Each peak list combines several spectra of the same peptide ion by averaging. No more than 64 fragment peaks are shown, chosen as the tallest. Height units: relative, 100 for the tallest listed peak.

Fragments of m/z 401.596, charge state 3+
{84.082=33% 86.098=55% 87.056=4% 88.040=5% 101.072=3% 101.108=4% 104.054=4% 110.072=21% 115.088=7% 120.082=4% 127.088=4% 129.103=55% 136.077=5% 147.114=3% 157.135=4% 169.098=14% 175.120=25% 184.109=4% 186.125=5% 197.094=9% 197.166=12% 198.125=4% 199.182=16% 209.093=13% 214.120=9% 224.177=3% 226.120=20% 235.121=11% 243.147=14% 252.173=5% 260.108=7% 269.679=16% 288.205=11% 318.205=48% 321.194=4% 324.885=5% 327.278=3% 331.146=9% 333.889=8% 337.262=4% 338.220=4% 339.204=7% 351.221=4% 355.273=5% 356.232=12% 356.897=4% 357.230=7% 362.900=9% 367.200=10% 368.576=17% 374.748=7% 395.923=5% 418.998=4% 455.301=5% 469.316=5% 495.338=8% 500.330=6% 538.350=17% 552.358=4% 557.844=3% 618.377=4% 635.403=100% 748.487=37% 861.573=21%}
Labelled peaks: y1 175.120; y2 288.205; y4 538.350; y4²⁺ 269.679; y5 635.403; y5²⁺ 318.205; y6 748.487; y6²⁺ 374.748; y7 861.573; y8²⁺ 495.338; y9²⁺ 552.358; y9³⁺ 368.576; b2 214.120; b4 455.301; y5-NH3 618.377; b2-NH3 197.094; a2 186.125; precursor-NH3³⁺ 395.923; int(PH) 235.121; int(NK) 243.147; int(KII) 355.273; int(NKI) 356.232; int(NKII) 469.316; imm K-NH3 84.082; imm L/I 86.098; imm N 87.056; imm K 101.108; imm H 110.072; int(NKI) 13C 357.230
What it could be:
1. VNKIIPHLIR (99%)
Mods: none
Calculated mass: 1201.7659 Da
Backbone bonds with an ion: 8 of 9

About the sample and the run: This one is from Escherichia coli. MS2 fragmentation method: HCD.